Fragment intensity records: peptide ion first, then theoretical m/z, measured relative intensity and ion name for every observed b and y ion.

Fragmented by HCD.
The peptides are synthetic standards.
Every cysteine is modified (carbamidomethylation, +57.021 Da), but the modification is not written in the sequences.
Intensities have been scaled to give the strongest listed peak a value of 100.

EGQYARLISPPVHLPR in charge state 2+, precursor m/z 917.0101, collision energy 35
175.119 21 y1
272.172 64 y2
315.130 21 b3
385.256 21 y3
522.315 14 y4
558.296 21 b10++
705.331 21 b6
724.886 50 b13++
781.428 21 b14++
815.489 71 y7
852.489 100 y15++
902.521 71 y8
931.500 14 b8
1015.605 43 y9
1018.532 36 b9
1128.689 43 y10
1311.706 64 b12
1448.765 14 b13
1561.849 14 b14

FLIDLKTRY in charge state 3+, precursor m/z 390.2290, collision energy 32
182.081 3 y1
261.160 14 b2
284.166 10 y4++
338.182 4 y2
340.708 38 y5++
398.222 33 y6++
439.230 63 y3
454.764 28 y7++
489.271 1 b4
511.306 10 y8++
567.325 64 y4
680.409 47 y5
795.436 100 y6
908.520 9 y7

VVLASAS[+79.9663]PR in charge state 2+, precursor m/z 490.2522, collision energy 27
175.119 5 y1
199.144 83 b2
272.172 35 y2
312.228 20 b3
334.642 3 y6++
383.265 4 b4
391.184 7 y7++
439.170 3 y3
440.718 5 y8++
510.207 5 y4
597.239 49 y5
668.276 63 y6
781.360 100 y7
880.429 6 y8

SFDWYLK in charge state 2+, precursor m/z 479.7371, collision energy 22
147.113 6 y1
235.108 28 b2
260.197 4 y2
350.135 7 b3
423.260 4 y3
436.221 8 y6++
536.214 1 b4
609.340 13 y4
699.277 2 b5
724.366 100 y5
812.361 2 b6
871.435 7 y6